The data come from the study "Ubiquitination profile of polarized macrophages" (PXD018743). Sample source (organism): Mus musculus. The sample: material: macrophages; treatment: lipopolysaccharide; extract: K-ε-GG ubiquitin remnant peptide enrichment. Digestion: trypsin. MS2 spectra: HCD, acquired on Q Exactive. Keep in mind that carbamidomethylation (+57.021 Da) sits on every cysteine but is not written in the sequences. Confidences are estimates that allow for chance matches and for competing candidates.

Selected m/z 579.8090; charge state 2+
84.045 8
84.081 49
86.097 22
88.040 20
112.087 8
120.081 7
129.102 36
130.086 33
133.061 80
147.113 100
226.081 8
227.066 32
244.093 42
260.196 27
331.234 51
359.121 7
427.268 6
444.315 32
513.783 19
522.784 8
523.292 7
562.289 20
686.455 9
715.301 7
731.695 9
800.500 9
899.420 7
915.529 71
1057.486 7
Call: DQDNK(+114.04)IAIK
Match confidence: confident, 99%
Modifications: a diglycine remnant of ubiquitin on K5; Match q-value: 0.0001
Annotated peaks:
84.045 8 Imm-Q-NH3
84.081 49 Imm-K-NH3
86.097 22 Imm-L/I
88.040 20 a(1)
112.087 8 n/a
120.081 7 n/a
129.102 36 y(1)-H2O
130.086 33 y(1)-NH3
133.061 80 n/a
147.113 100 y(1)
226.081 8 b(2)-H2O
227.066 32 b(2)-NH3
244.093 42 b(2)
260.196 27 y(2)
331.234 51 y(3)
359.121 7 b(3)
427.268 6 int. K(+114.04)IA
444.315 32 y(4)
513.783 19 y(8)-NH3^2+
522.784 8 n/a
523.292 7 n/a
562.289 20 n/a
686.455 9 y(5)
715.301 7 b(5)
731.695 9 n/a
800.500 9 y(6)
899.420 7 b(7)
915.529 71 y(7)
1057.486 7 n/a